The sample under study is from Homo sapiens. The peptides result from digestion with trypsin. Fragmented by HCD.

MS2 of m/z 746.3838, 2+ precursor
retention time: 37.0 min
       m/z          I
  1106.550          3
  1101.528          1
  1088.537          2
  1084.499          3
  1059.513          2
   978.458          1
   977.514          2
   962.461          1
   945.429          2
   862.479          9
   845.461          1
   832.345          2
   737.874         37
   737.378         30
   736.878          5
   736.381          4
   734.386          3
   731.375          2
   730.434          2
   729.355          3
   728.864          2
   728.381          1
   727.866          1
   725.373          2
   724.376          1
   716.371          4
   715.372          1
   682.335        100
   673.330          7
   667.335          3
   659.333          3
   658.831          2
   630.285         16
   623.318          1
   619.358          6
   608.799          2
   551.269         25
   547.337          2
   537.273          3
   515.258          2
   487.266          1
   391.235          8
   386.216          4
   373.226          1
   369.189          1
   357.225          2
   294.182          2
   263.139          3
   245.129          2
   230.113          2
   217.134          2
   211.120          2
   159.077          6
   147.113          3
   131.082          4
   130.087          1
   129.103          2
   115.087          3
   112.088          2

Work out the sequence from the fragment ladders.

Neutral mass 1490.753 Da (precursor m/z 746.3838, 2+).

y ions read from the C-terminal end; the starting point is water plus a proton (19.018):
y1 147.113: +128.095 = K
y2 294.182: +147.069 = F
y3 391.235: +97.053 = P
y4 547.337: +156.102 = R
y(n) 862.479: +315.142 = a gap of unknown composition
y(n) 977.514: +115.035 = D
y(n) 1106.550: +129.036 = E
Beyond the last y ion, up to the whole peptide (MH+): 385.21 = a gap of unknown composition

b series, read from the N-terminus, beginning at a proton (1.007):
b2 159.077: +158.070 = possibly A + S, or G + T
b3 230.113: +71.036 = A
b4 386.216: +156.103 = R
b5 515.258: +129.042 = E
b6 630.285: +115.027 = D
b8 832.345: +202.060 = possibly A + M, or D + S
b9 945.429: +113.084 = L/I
b10 1101.528: +156.099 = R
(MH+ - H2O) less the final b ion: 372.22 = a gap of unknown composition

So far the sequence reads <gap 158.070>ARED<gap 202.060>LRPFK, with masses in place of the unread parts. L stands for leucine or isoleucine, which have the same mass.

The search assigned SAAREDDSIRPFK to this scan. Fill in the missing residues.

158.070 = SA (calculated 158.069)
202.060 = DS (calculated 202.059)
Whole peptide: calculated 1490.748 Da, measured 1490.753.

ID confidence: 99%
Explained peaks: R-17 immonium (112.088) | y1-18 (129.103) | y1-17 (130.087) | a2 (131.082) | y1 (147.113) | b2 (159.077) | internal PF-28 (217.134) | b3 (230.113) | internal PF (245.129) | y2 (294.182) | internal SIR (357.225) | b4-17 (369.189) | y3-18 (373.226) | b4 (386.216) | y3 (391.235) | a5 (487.266) | b5 (515.258) | y4 (547.337) | b10(2+) (551.269) | y10-17(2+) (623.318) | b6 (630.285) | y11-17(2+) (658.831) | b12(2+) (673.330) | precursor-18(2+) (737.378) | precursor-17(2+) (737.874) | b8 (832.345) | y7-17 (845.461) | y7 (862.479) | b9 (945.429) | y8 (977.514) | b10-17 (1084.499) | y9-18 (1088.537) | b10 (1101.528) | y9 (1106.550)